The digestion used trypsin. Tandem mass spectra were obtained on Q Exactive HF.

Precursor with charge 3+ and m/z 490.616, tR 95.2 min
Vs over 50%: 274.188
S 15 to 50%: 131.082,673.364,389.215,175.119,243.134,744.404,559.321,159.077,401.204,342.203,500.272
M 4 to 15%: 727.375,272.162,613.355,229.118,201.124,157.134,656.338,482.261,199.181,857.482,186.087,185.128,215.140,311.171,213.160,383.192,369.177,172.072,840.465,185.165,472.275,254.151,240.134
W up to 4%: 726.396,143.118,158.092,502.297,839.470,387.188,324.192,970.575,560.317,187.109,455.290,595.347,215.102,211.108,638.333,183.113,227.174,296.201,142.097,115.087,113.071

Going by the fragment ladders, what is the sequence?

Charge 3+ and m/z 490.616 put the neutral mass of the precursor at 1468.826 Da.

y ladder, read from the C-terminal end, beginning with water plus a proton (19.018):
y1 175.119: +156.101 = R
y2 274.188: +99.069 = V
y3 389.215: +115.027 = D
y4 502.297: +113.082 = L/I
y5 559.321: +57.024 = G
y6 673.364: +114.043 = N
y7 744.404: +71.040 = A
y8 857.482: +113.078 = L/I
y9 970.575: +113.093 = L/I
Step from the final y ion to the whole peptide (MH+): 499.26 = a stretch of undetermined residues

Start at 1.007 (a proton) and follow the b series from the N-terminus:
b2 159.077: +158.070 = a gap that could be A + S, or G + T
b3 272.162: +113.085 = L/I
b4 401.204: +129.042 = E
b5 500.272: +99.068 = V
b6 613.355: +113.083 = L/I

Together the steps give {158.070}LEVLLANGLDVR, with each open stretch written as its mass. L is written for L/I.

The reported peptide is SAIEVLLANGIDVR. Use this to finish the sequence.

SA accounts for the 158.070 gap (calc. 158.069).
Its calculated mass is 1468.825 Da, and the precursor gives 1468.826.

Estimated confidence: 0.99
Annotation: 175.119 is y1; 274.188 is y2; 389.215 is y3; 502.297 is y4; 559.321 is y5; 673.364 is y6; 744.404 is y7; 857.482 is y8; 970.575 is y9; 159.077 is b2; 272.162 is b3; 401.204 is b4; 500.272 is b5; 613.355 is b6; 158.092 is y1-NH3; 656.338 is y6-NH3; 726.396 is y7-H2O; 727.375 is y7-NH3; 839.470 is y8-H2O; 840.465 is y8-NH3; 254.151 is b3-H2O; 383.192 is b4-H2O; 482.261 is b5-H2O; 595.347 is b6-H2O; 131.082 is a2; 472.275 is a5; 157.134 is internal-AI-CO; 172.072 is internal-NG; 185.128 is internal-AI; 185.165 is internal-VL-CO; 186.087 is internal-AN; 187.109 is internal-DV-CO; 199.181 is internal-LL-CO; 201.124 is internal-EV-CO; 211.108 is internal-EV-H2O; 213.160 is internal-VL; 215.102 is internal-DV; 215.140 is internal-IE-CO; 227.174 is internal-LL; 229.118 is internal-EV; 243.134 is internal-IE; 324.192 is internal-IEV-H2O; 342.203 is internal-IEV; 455.290 is internal-IEVL